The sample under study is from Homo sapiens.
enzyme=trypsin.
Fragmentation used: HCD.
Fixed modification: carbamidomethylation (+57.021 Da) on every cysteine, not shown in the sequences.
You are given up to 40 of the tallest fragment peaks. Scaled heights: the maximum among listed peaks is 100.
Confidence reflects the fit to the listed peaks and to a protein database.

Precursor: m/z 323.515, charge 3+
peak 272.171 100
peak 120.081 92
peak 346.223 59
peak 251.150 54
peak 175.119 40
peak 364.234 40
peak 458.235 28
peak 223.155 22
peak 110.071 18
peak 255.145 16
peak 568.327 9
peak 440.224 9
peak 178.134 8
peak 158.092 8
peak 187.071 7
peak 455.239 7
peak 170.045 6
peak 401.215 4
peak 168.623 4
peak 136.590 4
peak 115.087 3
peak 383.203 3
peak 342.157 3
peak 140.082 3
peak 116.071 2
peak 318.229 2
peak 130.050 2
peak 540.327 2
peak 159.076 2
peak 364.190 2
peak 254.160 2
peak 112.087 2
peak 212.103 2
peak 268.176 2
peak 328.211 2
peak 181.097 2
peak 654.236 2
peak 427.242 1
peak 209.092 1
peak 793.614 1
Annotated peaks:
imm. H: 110.071
imm. R-NH3: 112.087
imm. F: 120.081
y2++: 136.590
y1-NH3: 158.092
internal-GE-CO: 159.076
y1: 175.119
internal-GE: 187.071
a2: 223.155
b2: 251.150
y2-H2O: 254.160
y2-NH3: 255.145
y2: 272.171
b3-H2O: 346.223
b3: 364.234
y3-H2O: 383.203
y3: 401.215
y4-H2O: 440.224
y4: 458.235
a5: 540.327
b5: 568.327
Top hit: HLIFGEPR [99%]
Mods: none | Formula: C45H69N13O11 | Theoretical neutral mass: 967.5240 Da | Intensity explained: 91% | Neutral mass: 967.523 Da | Order not shown by the fragments: H1-L2